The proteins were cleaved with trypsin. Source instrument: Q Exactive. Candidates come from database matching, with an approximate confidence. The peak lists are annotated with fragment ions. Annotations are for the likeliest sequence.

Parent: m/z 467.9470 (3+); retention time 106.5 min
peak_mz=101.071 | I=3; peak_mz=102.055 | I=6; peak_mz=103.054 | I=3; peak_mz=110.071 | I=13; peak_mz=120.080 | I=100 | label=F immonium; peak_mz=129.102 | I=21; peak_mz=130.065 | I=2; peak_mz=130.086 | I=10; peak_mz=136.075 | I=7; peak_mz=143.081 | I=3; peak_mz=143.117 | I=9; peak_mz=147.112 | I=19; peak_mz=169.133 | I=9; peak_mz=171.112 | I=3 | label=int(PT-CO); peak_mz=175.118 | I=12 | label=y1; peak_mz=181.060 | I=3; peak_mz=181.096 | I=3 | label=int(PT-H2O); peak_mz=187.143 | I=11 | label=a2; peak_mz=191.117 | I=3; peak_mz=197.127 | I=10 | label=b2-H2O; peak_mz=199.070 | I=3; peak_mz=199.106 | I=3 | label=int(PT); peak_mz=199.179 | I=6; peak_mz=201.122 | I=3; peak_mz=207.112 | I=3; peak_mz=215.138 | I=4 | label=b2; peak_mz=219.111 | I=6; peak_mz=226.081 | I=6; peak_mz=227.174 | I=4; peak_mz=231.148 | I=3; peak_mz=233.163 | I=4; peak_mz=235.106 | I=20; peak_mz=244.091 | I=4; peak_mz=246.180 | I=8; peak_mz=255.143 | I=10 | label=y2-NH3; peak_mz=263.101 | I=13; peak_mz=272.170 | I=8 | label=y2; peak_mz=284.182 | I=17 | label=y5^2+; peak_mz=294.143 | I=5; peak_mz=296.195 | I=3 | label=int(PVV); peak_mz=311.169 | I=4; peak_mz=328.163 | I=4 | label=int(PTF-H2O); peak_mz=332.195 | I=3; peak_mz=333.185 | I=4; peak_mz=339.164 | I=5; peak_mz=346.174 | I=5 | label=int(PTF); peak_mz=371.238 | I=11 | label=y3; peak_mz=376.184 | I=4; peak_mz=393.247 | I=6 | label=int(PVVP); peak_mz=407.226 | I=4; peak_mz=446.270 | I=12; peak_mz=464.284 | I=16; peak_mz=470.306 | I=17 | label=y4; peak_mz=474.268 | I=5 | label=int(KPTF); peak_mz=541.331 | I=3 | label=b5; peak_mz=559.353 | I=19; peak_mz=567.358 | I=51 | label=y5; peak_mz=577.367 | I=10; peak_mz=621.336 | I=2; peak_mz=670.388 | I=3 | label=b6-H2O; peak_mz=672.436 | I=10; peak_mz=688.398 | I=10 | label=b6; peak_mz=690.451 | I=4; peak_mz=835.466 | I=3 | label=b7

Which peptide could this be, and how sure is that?
TLKPTFFPVVPR
Reliability: secure

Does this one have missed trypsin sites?
The peptide contains none.

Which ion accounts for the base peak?
The peak at m/z 120.080 comes from F immonium, that is, the immonium ion of phenylalanine.

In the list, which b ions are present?
b2, b5, b6 and b7.

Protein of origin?
Long-chain-fatty-acid--CoA ligase (acsl2, A0A671VFU4), residues 375 to 386.